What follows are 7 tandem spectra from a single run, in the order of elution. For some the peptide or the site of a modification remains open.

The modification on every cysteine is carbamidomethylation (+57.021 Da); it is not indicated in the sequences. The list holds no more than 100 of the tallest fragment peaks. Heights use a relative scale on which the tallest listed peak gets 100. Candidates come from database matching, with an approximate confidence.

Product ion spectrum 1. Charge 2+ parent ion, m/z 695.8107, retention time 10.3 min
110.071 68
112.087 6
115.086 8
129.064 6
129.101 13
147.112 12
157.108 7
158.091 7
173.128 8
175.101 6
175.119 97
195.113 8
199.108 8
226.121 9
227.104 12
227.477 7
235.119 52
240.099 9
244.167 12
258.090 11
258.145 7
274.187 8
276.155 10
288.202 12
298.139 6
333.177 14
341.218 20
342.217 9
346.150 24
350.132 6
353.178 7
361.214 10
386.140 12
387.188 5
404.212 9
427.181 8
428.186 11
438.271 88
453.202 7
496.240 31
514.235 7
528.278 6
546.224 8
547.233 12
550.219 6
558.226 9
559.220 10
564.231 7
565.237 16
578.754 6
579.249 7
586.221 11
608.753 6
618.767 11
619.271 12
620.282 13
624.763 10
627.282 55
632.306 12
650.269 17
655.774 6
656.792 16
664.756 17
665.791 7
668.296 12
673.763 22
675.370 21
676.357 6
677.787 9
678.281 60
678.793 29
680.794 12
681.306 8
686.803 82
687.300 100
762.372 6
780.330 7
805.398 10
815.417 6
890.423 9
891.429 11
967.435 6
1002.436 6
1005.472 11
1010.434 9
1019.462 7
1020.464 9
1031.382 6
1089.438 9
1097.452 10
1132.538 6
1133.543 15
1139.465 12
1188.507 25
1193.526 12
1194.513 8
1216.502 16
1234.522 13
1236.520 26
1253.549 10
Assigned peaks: 175.119 = y1 | 274.187 = y2 | 805.398 = y7 | 1005.472 = y9 | 578.754 = y10^2 | 1253.549 = y11 | 627.282 = y11^2 | 235.119 = b2 | 386.140 = b3 | 586.221 = b5 | 559.220 = b10^2 | 1216.502 = b11 | 608.753 = b11^2 | 157.108 = y1-H2O | 158.091 = y1-NH3 | 1139.465 = y10-NH3 | 1236.520 = y11-NH3 | 618.767 = y11-NH3^2 | 350.132 = b6-H2O^2 | 550.219 = b10-H2O^2 | 558.226 = a5 | 1188.507 = a11 | 686.803 = p-H2O^2 | 687.300 = p-NH3^2 | 110.071 = immonium H | 112.087 = immonium R-NH3 | 619.271 = y11-NH3^2 13C
Top candidate: HPEAEMAQNSVR with a sodium ion in place of a proton (+21.982 Da); the site is not settled (fairly confident)

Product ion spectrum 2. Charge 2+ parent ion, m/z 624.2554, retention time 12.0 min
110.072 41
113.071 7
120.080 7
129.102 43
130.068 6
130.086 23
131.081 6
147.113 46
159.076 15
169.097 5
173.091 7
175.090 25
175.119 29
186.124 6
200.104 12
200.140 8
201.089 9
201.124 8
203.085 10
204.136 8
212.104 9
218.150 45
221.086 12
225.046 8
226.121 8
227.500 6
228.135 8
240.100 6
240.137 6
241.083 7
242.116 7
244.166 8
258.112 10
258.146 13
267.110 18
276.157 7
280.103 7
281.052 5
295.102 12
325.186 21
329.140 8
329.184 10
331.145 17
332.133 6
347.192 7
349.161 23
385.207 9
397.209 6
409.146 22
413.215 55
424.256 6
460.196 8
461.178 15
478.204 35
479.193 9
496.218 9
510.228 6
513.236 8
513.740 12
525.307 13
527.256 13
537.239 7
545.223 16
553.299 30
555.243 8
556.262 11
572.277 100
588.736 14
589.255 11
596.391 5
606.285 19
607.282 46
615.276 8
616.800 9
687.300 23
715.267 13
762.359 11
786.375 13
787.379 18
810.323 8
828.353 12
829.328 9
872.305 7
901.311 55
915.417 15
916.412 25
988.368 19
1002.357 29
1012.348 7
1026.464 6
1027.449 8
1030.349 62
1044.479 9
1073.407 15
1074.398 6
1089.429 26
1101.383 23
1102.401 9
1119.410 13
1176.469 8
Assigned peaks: 147.113 = y1 | 218.150 = y2 | 347.192 = y3 | 555.243 = y5 | 715.267 = y6 | 828.353 = y7 | 988.368 = y8 | 1089.429 = y9 | 545.223 = y9^2 | 1176.469 = y10 | 588.736 = y10^2 | 159.076 = b2 | 901.311 = b8 | 1030.349 = b9 | 1101.383 = b10 | 129.102 = y1-H2O | 130.086 = y1-NH3 | 200.140 = y2-H2O | 201.124 = y2-NH3 | 329.184 = y3-H2O | 242.116 = b3-H2O | 1012.348 = b9-H2O | 131.081 = a2 | 1002.357 = a9
Top candidate: ASTCLCADEAK with a sodium ion in place of a proton (+21.982 Da); the site is not settled (fairly confident)

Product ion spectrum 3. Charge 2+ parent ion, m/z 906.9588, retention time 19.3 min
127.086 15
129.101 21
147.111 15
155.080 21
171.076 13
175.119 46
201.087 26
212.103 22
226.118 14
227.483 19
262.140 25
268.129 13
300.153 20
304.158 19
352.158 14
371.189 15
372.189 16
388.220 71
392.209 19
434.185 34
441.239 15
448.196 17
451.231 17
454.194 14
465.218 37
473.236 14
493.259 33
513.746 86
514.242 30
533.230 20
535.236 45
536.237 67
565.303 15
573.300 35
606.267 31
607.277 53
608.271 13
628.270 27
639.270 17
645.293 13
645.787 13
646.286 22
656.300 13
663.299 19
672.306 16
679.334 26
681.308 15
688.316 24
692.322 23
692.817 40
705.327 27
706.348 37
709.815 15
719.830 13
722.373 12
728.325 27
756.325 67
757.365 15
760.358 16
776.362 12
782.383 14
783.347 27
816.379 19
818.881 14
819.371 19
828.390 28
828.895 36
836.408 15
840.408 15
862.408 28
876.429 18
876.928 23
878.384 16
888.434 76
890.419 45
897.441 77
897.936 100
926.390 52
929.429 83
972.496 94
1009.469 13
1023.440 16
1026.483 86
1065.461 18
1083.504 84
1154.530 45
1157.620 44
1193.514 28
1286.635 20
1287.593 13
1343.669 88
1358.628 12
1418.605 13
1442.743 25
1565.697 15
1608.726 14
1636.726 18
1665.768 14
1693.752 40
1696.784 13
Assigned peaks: 175.119 = y1 | 304.158 = y2 | 663.299 = y5 | 972.496 = y8 | 1157.620 = y10 | 1286.635 = y11 | 1343.669 = y12 | 1442.743 = y13 | 155.080 = b2 | 212.103 = b3 | 840.408 = b10 | 645.293 = y5-H2O | 352.158 = b5-H2O | 451.231 = b6-H2O | 127.086 = a2 | 897.441 = p-H2O^2 | 897.936 = p-NH3^2 | 372.189 = internal GEGK
Top candidate: GPGSAVGEGKPVLTEEER via the M+1 peak (confident)
Theoretical neutral mass: 1810.9061 Da | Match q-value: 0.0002

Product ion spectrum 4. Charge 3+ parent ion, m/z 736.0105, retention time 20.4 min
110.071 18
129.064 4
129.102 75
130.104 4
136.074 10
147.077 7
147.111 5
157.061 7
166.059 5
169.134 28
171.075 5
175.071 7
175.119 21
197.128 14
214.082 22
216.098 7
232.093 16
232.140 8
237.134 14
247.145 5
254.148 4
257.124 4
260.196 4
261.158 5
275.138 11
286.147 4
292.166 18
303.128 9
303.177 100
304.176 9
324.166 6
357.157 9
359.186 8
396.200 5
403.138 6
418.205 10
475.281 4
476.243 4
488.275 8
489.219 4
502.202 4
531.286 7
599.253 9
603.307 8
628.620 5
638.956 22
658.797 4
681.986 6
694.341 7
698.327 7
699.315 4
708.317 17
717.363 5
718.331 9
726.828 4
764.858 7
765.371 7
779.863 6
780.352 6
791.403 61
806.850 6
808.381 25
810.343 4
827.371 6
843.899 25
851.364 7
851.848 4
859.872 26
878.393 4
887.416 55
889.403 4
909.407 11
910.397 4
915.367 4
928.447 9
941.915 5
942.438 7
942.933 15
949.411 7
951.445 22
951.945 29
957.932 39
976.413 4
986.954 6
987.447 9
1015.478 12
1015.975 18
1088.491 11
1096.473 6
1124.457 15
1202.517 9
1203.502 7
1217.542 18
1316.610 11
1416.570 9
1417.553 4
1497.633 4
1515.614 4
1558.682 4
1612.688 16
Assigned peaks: 175.119 = y1 | 303.177 = y2 | 418.205 = y3 | 531.286 = y4 | 694.341 = y5 | 791.403 = y6 | 396.200 = y6^2 | 928.447 = y7 | 1088.491 = y8 | 1217.542 = y9 | 1316.610 = y10 | 658.797 = y10^2 | 1558.682 = y12 | 779.863 = y12^2 | 859.872 = y13^2 | 909.407 = y14^2 | 957.932 = y15^2 | 638.956 = y15^3 | 292.166 = b2 | 708.317 = b11^2 | 286.147 = y2-NH3 | 851.364 = y13-NH3^2 | 949.411 = y15-NH3^2 | 275.138 = b2-NH3 | 699.315 = b11-H2O^2 | 357.157 = internal PVC | 403.138 = internal CNQ | 698.327 = internal PVCNQV | 110.071 = immonium H | 136.074 = immonium Y
Top candidate: YKPVCNQVECHPYLN[+0.9840]QR (confident)
Theoretical neutral mass: 2205.0095 Da | Mass error: +0.1 ppm | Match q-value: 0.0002

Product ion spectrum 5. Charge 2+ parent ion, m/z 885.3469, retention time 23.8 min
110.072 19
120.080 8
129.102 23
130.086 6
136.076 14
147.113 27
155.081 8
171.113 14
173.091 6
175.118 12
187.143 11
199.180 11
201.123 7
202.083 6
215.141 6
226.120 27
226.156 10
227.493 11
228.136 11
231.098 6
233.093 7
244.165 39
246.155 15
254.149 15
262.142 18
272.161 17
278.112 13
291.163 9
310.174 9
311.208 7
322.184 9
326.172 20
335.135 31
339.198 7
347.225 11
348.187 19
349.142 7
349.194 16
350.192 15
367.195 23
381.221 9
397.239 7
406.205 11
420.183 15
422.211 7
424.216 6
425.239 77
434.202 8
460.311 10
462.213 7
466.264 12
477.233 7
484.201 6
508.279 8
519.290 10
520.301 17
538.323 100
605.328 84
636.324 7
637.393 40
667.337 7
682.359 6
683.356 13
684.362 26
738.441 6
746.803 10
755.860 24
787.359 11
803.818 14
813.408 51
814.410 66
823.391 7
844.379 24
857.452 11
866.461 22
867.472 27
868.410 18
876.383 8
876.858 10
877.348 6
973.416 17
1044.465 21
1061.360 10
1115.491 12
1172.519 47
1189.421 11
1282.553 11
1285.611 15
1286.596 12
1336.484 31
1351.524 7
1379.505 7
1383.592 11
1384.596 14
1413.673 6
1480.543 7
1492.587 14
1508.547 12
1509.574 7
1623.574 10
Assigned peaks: 147.113 = y1 | 262.142 = y2 | 484.201 = y4 | 1061.360 = y8 | 1189.421 = y9 | 1336.484 = y10 | 1492.587 = y12 | 746.803 = y12^2 | 803.818 = y13^2 | 278.112 = b2 | 335.135 = b3 | 434.202 = b4 | 1508.547 = b12 | 1623.574 = b13 | 129.102 = y1-H2O | 130.086 = y1-NH3 | 406.205 = a4 | 120.080 = immonium F | 136.076 = immonium Y
Top candidate: YNGVFQECCQAEDK and a sodium ion in place of a proton (+21.982 Da), position not fixed by the fragments (tentative)

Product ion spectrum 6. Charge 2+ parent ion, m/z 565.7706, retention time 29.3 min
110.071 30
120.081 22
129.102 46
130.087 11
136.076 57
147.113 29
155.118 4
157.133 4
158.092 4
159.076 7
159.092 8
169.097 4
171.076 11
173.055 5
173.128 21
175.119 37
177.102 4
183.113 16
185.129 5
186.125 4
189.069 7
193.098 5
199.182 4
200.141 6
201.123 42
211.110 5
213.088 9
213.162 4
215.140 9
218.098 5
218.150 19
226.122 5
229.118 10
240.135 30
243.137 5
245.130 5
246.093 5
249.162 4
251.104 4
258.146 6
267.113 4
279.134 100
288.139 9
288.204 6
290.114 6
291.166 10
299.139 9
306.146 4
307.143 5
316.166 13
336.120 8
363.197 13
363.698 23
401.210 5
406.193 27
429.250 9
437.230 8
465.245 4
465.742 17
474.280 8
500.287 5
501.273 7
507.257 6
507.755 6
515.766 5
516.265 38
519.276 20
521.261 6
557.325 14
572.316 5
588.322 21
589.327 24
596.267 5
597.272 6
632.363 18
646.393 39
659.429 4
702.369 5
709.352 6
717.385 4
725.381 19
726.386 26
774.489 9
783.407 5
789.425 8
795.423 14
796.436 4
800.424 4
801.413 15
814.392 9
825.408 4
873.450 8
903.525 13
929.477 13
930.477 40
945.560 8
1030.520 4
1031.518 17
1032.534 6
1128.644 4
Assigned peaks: 147.113 = y1 | 291.166 = y3 | 406.193 = y4 | 519.276 = y5 | 632.363 = y6 | 795.423 = y7 | 173.055 = b2 | 336.120 = b3 | 129.102 = y1-H2O | 130.087 = y1-NH3 | 136.076 = immonium Y
Top candidate: GDYYIIN[+0.9840]GSK (fairly confident)
Theoretical neutral mass: 1129.5292 Da | Mass error: -2.2 ppm | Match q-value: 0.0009

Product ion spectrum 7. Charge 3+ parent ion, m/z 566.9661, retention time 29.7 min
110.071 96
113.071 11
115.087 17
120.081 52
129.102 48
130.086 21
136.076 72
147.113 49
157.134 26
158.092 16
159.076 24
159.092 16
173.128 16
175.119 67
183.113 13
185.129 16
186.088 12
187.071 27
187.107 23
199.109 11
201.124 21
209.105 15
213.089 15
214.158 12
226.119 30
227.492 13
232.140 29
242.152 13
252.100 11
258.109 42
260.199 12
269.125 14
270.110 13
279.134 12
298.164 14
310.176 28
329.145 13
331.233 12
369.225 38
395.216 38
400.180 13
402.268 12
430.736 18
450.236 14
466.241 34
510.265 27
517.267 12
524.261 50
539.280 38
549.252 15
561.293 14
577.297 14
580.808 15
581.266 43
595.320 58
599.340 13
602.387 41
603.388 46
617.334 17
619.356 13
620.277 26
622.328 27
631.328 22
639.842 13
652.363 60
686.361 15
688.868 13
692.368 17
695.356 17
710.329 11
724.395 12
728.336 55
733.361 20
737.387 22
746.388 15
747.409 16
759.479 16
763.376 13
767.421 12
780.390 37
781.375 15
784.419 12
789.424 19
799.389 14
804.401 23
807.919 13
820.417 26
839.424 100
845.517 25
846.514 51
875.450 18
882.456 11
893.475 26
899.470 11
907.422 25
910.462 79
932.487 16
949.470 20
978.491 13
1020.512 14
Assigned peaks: 147.113 = y1 | 310.176 = y2 | 539.280 = y4 | 652.363 = y5 | 789.424 = y6 | 395.216 = y6^2 | 430.736 = y7^2 | 724.395 = b6 | 839.424 = b7 | 910.462 = b8 | 524.261 = b9^2 | 580.808 = b10^2 | 631.328 = b11^2 | 695.356 = b12^2 | 129.102 = y1-H2O | 130.086 = y1-NH3 | 622.328 = b11-H2O^2 | 686.361 = b12-H2O^2 | 561.293 = p-NH3^3 | 110.071 = immonium H | 136.076 = immonium Y
Top candidate: [+26.0157]-RLLEGEDAHLTQYK (tentative)

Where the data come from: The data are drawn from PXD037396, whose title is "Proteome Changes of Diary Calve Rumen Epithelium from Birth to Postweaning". Sample species: Bos taurus. Experimental condition: strain: Holstein; material: rumen epithelium. Digestion: trypsin. Measured on Q Exactive HF (HCD).